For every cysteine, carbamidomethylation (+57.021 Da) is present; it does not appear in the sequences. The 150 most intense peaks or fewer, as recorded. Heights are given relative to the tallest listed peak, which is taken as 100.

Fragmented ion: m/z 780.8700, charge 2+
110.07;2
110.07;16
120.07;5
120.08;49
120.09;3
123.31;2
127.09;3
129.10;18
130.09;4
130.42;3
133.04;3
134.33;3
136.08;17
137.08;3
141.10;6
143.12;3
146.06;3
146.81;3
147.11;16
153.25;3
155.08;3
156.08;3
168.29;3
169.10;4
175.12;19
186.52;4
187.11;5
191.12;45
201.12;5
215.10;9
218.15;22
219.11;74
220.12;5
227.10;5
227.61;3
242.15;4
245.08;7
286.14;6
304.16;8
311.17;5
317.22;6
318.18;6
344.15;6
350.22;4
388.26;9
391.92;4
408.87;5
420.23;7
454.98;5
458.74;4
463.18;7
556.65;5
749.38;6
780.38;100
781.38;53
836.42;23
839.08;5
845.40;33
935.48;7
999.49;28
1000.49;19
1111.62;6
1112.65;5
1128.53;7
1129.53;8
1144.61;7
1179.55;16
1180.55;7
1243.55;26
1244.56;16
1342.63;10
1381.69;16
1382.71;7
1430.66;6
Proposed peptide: FAVDEYSDM[+15.9949]VAVAK 0.99
Modified residues: oxidation on M9; Elemental formula: C69H105N15O24S; Calculated monoisotopic mass: 1559.7178 Da; Cleavages seen: 10 of 13; Source protein: Ras GTPase-activating-like protein IQGAP3 (IQGAP3, Q86VI3); Protein positions: 1263-1276; Observed mass: 1559.725 Da; Residues the ladder does not order: F1-A2, D8-V10
What each peak is: 147.11 (y1) | 218.15 (y2) | 317.22 (y3) | 388.26 (y4) | 749.38 (y7) | 836.42 (y8) | 999.49 (y9) | 1128.53 (y10) | 1243.55 (y11) | 1342.63 (y12) | 219.11 (b2) | 318.18 (b3) | 129.10 (y1-H2O) | 130.09 (y1-NH3) | 201.12 (y2-NH3) | 935.48 (y9-CH4SO) | 191.12 (a2) | 187.11 (int. VD-CO) | 215.10 (int. VD) | 242.15 (int. AVA) | 245.08 (int. DE) | 286.14 (int. AVD) | 344.15 (int. VDE) | 120.08 (imm F) | 136.08 (imm Y) | 137.08 (imm Y 13C) | 220.12 (b2 13C) | 1000.49 (y9 13C) | 1129.53 (y10 13C) | 1244.56 (y11 13C)

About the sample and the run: Biological source: Homo sapiens. HEK293T cell lysate digested and fractionated offline into 12 fractions; each fraction analysed by LC-MS/MS on a Q Exactive in duplicate (A/B). Protease for the digest: trypsin. Dissociation method: HCD.